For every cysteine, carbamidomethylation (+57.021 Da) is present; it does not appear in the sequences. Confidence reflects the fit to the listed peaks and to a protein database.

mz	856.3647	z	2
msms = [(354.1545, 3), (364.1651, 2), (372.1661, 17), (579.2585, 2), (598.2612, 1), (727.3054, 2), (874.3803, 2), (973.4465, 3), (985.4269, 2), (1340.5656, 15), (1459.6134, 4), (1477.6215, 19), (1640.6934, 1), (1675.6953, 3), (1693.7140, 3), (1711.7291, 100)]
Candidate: THMGGKPYTCSQCGK, 0.60
Labelled peaks: 364.1651 y3, 579.2585 y5, 973.4465 b9, 1711.7291 p

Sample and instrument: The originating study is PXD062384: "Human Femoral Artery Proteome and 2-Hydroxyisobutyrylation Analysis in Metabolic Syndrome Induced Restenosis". The sample was sourced from Homo sapiens. Tissue ground in liquid nitrogen, lysed in Triton X-100 buffer with protease inhibitors, acetone precipitated, trypsin digested, reduced and alkylated, desalted on Strata X SPE; Khib peptide enrichment for the modification analysis; timsTOF Pro LC-MS/MS. The sample was digested using trypsin. Instrument of acquisition: timsTOF Pro. The software merged each recognised isotope cluster into one peak at charge 1.